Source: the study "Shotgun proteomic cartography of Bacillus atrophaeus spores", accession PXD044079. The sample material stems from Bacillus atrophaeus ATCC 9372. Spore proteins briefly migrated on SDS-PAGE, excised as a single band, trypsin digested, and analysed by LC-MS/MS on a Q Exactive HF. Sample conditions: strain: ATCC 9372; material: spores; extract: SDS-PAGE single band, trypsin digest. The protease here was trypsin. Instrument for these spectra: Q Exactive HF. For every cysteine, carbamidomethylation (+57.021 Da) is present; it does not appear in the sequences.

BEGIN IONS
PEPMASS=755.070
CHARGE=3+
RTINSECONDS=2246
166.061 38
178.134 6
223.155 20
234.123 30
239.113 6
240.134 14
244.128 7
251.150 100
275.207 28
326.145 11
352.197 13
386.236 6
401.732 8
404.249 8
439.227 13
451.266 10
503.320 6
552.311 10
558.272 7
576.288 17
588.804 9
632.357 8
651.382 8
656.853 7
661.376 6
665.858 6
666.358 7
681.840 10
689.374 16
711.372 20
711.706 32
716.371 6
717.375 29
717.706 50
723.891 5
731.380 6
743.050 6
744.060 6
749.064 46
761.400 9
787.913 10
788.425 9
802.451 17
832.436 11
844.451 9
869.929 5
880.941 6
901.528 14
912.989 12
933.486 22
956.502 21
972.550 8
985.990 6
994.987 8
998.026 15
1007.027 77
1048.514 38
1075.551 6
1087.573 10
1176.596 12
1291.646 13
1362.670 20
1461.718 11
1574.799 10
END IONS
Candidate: IHTSHILVADKDTAEEVEKK
Posterior probability: 99%
PTMs: none; Theoretical neutral mass: 2262.1856 Da; Share of listed intensity explained: 81%; Bonds covered: 18 of 19; Measured neutral mass: 2262.188 Da; Order taken from the database: none
Ion assignments:
a2: 223.155
HT internal: 239.113
DK internal: 244.128
b2: 251.150
y2: 275.207
HTS internal: 326.145
b3: 352.197
y3-H2O: 386.236
b7++: 401.732
y3: 404.249
b4: 439.227
b8++: 451.266
y4: 503.320
b5-H2O: 558.272
b5: 576.288
y10++: 588.804
y5: 632.357
b12-H2O++: 656.853
a6: 661.376
b12++: 665.858
b12++ 13C: 666.358
y12++: 681.840
b6: 689.374
b13++: 716.371
y19+++: 717.375
y19+++ 13C: 717.706
y13++: 731.380
prec-H2O+++: 749.064
y6: 761.400
y14++: 787.913
b7: 802.451
y7: 832.436
y15++: 844.451
b16++: 880.941
b8: 901.528
y16++: 912.989
y8: 933.486
y17++: 956.502
b9: 972.550
b18-H2O++: 985.990
b18++: 994.987
y18-H2O++: 998.026
y18++: 1007.027
y9: 1048.514
y19++: 1075.551
b10: 1087.573
y10: 1176.596
y11: 1291.646
y12: 1362.670
y13: 1461.718
y14: 1574.799